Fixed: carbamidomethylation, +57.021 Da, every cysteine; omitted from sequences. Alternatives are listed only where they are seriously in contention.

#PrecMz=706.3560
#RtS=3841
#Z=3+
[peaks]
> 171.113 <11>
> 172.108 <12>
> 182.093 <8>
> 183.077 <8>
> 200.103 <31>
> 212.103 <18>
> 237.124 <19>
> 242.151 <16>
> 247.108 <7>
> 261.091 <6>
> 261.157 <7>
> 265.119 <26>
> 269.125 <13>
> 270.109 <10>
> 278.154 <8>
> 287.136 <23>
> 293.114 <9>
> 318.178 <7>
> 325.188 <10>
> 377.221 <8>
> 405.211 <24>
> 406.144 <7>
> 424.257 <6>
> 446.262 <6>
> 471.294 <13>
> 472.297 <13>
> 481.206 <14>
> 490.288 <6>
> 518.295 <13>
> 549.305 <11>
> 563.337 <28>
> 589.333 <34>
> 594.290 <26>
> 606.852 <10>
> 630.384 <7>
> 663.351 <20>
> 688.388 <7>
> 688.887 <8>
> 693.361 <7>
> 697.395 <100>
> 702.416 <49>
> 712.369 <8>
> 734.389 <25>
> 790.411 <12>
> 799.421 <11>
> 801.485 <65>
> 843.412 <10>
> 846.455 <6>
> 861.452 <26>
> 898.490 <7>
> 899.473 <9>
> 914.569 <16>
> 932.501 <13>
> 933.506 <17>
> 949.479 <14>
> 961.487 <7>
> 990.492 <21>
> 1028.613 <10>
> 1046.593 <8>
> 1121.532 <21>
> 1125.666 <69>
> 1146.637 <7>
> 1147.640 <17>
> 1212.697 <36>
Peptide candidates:
  ALEKVEEVEEDSEALAVEK [0.90]
Mods: none
Elemental formula: C90H149N21O37
Matched intensity: 5%
Cleavages seen: 6 of 18
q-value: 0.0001
Taxon: Cricetulus griseus
Measured neutral mass: 2116.046 Da
Order not shown by the fragments: A1-E7, S12-E13, A14-L15, A16-K19
Peak annotations:
424.257  b4-H2O
446.262  y4
630.384  y6
799.421  b7
846.455  y8
898.490  b8
961.487  y9
Looks chimeric with: EYMEANWTLEK, 2+, precursor 707.32. Ions: b2 293.114, y4 490.288, y6 790.411, y7 861.452, y8 990.492, y9 1121.532

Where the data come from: Sample species: Cricetulus griseus. Experimental condition: strain: CHO-K1GS (non-antibody producing); material: cell pellet; medium: CD FortiCHO with 4 mM L-glutamine; treatment: cycloheximide before harvest; dose: 100 µg/ml for 5 min; time: 96 h (exponential phase). Protease: trypsin. Spectra from Orbitrap Eclipse, fragmentation method HCD.